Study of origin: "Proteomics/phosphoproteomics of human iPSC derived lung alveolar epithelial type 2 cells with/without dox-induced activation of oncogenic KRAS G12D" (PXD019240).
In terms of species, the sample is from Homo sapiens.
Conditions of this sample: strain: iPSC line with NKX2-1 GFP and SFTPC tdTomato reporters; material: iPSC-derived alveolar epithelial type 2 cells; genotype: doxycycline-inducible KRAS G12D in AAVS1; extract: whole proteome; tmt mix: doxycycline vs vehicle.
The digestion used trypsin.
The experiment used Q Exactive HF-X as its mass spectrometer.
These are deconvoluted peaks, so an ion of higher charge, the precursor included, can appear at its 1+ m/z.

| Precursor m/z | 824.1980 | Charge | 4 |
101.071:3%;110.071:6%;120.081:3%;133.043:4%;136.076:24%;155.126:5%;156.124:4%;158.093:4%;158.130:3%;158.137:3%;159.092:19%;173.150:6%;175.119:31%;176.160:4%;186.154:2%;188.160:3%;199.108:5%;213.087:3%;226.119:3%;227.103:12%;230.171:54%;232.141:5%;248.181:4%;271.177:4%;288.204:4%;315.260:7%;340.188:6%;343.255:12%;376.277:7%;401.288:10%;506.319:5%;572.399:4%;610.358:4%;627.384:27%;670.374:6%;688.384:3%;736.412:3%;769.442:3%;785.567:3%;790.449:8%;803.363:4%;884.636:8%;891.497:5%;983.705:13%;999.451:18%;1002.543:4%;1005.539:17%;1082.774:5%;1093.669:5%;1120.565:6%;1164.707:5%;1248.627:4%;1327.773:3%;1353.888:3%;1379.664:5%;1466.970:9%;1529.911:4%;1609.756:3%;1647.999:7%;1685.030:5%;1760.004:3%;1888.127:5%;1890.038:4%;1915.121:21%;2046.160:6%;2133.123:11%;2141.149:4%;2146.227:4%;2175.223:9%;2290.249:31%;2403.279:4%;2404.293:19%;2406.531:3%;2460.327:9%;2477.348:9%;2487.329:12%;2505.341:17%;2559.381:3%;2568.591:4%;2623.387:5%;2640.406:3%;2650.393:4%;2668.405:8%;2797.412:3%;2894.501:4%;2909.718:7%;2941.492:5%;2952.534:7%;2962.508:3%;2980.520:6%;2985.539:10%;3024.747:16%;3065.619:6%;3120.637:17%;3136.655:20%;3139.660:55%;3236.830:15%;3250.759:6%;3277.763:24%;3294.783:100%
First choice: (tmt)-LYTEK(tmt)AYK(tmt)TEMQDNTYPEILR [99%]
Modified residues: a TMT 6/10/11-plex tag on the N-terminus, a TMT 6/10/11-plex tag on K5 and a TMT 6/10/11-plex tag on K8; Elemental formula: C140[13C]12H240N31[15N]3O44S; Mass error: +0.2 ppm; Intensity explained: 32%; Backbone bonds with an ion: 17 of 20; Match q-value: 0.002; Organism: Homo sapiens; Precursor neutral mass: 3292.763 Da; Stretches of unproven order: T3-E4, T9-E10, P17-E18
Explained peaks: 101.071 -> immonium Q, 136.076 -> immonium Y, 158.093 -> y1-17, 175.119 -> y1, 230.171 -> whole tag, 271.177 -> y2-17, 288.204 -> y2, 315.260 -> a1, 340.188 -> internal PEI, 343.255 -> b1, 401.288 -> y3, 506.319 -> b2, 610.358 -> y5-17, 627.384 -> y5, 736.412 -> b4, 790.449 -> y6, 891.497 -> y7, 1005.539 -> y8, 1093.669 -> b5, 1120.565 -> y9, 1164.707 -> b6, 1248.627 -> y10, 1327.773 -> b7, 1379.664 -> y11, 1609.756 -> y13, 1685.030 -> b8, 1915.121 -> b10, 2046.160 -> b11, 2403.279 -> b14, 2487.329 -> b15-17, 2650.393 -> b16-17